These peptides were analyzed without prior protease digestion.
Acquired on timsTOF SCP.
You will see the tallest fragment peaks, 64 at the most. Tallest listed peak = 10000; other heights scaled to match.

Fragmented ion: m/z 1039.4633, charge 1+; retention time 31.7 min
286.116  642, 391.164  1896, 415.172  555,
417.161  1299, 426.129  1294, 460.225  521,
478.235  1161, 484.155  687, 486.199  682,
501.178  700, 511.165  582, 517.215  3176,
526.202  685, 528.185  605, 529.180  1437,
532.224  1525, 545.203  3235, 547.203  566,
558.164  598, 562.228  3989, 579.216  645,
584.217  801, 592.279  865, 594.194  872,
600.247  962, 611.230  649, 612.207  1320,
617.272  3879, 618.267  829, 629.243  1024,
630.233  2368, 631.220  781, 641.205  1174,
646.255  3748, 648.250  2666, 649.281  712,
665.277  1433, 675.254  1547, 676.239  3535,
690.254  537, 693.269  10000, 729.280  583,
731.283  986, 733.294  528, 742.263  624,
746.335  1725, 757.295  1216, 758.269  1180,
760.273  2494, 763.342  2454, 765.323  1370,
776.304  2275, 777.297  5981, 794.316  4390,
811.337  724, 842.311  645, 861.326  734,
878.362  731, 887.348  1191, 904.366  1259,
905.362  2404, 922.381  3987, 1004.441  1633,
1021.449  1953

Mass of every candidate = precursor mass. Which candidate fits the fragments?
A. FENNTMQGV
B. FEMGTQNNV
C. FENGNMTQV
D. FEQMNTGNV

The answer is FENGNMTQV, option C. Looking at matched b and y ions, we get 4 for A, 2 for B, 8 for C and 2 for D.

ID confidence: secure, 99%
Annotation: 286.116 -> NGN internal, 391.164 -> b(3), 417.161 -> NGNM internal, 460.225 -> y(4)-H2O, 478.235 -> y(4), 545.203 -> b(5)-NH3, 562.228 -> b(5), 592.279 -> y(5), 665.277 -> a(6), 675.254 -> b(6)-H2O, 676.239 -> b(6)-NH3, 693.269 -> b(6), 763.342 -> y(7), 776.304 -> b(7)-H2O, 777.297 -> b(7)-NH3, 794.316 -> b(7), 904.366 -> b(8)-H2O, 922.381 -> b(8), 1021.449 -> precursor-H2O